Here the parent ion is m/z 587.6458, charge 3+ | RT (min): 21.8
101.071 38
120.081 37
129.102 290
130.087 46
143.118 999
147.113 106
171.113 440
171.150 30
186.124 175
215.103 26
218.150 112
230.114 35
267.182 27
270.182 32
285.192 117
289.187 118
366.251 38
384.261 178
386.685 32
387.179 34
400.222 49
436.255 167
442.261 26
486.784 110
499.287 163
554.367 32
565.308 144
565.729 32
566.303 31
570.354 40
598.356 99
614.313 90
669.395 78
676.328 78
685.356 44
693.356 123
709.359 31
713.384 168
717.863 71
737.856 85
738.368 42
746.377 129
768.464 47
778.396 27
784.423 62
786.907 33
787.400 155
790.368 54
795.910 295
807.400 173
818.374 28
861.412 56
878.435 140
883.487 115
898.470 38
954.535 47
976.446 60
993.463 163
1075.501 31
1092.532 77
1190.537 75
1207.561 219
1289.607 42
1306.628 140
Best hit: AVVGKVDVDANQEFAAK (confidence 99%)
Modifications: none | Elemental formula: C77H125N21O26 | Calculated mass: 1759.9105 Da | Matched intensity: 79% | Cleavages seen: 14 of 16 | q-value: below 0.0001 | From protein: Thioredoxin (Celly_0856, F0RD01) | Location: 51-67 | Taxon: Cellulophaga lytica | Order not shown by the fragments: A1-V2, Q12-E13
Peak identities: 101.071: imm Q, 120.081: imm F, 129.102: y1-H2O, 130.087: y1-NH3, 143.118: a2, 147.113: y1, 171.113: b2, 186.124: int(GK), 215.103: int(VD), 218.150: y2, 270.182: b3, 285.192: int(VGK), 289.187: y3, 384.261: int(VVGK), 400.222: int(GKVD), 436.255: y4, 554.367: b6, 669.395: b7, 676.328: y6-NH3, 693.356: y6, 717.863: y13^2, 737.856: y14-NH3^2, 746.377: y14^2, 768.464: b8, 786.907: y15-H2O^2, 787.400: y15-NH3^2, 790.368: y7-NH3, 795.910: y15^2, 807.400: y7, 861.412: y8-NH3, 878.435: y8, 883.487: b9, 976.446: y9-NH3, 993.463: y9, 1075.501: y10-NH3, 1092.532: y10, 1190.537: y11-NH3, 1207.561: y11, 1289.607: y12-NH3, 1306.628: y12

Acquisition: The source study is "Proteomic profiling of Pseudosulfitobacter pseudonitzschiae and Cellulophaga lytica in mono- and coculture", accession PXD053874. The study's record names Cellulophaga lytica and Pseudosulfitobacter pseudonitzschiae. Recorded for this sample: material: cells from agar colonies; medium: RMAR agar (1.2% agar). The digestion used trypsin. Setup: Orbitrap Exploris 480, HCD.